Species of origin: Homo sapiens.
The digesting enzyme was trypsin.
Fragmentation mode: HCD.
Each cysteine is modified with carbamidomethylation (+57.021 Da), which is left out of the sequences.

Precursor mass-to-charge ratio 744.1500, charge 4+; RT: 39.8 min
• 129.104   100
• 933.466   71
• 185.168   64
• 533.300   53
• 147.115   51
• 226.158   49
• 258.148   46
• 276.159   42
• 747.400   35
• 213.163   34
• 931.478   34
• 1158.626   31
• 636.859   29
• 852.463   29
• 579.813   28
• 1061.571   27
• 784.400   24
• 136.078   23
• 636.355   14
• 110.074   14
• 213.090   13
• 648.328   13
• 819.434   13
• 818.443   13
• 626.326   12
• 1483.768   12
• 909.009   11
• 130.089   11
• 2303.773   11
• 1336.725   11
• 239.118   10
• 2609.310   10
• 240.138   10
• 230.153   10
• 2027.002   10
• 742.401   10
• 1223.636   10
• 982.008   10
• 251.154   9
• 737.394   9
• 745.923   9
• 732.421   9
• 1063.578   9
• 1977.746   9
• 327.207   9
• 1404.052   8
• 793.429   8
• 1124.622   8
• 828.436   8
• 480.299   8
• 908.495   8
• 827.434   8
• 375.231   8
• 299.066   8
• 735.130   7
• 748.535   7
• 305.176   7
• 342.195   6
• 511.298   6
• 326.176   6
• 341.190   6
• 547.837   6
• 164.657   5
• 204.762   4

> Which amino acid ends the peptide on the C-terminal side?
K = lysine.

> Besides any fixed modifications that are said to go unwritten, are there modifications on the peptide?
No modifications to list.

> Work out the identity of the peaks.
y1 at 147.115 | y2 at 276.159 | y3 at 375.231 | y5 at 533.300 | y6 at 648.328 | y7 at 747.400 | y8 at 818.443 | y9 at 933.466 | y10 at 1061.571 | y11 at 1158.626 | y11++ at 579.813 | y12++ at 636.355 | y14++ at 742.401 | y17++ at 931.478 | b2 at 230.153 | b4 at 480.299 | b12++ at 745.923 | y1-H2O at 129.104 | y1-NH3 at 130.089 | y2-H2O at 258.148 | b9-H2O++ at 547.837 | internal IV-CO at 185.168 | internal PD at 213.090 | internal IV at 213.163 | internal PK at 226.158 | internal TH at 239.118 | internal HL at 251.154 | internal PDL at 326.176 | internal IVN at 327.207 | internal PKD at 341.190 | internal PKDAV at 511.298 | internal PKDAVD at 626.326 | imm(H) at 110.074 | imm(Y) at 136.078

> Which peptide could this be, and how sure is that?
KTHLTYRIVNYTPDLPKDAVDSAVEK [90%]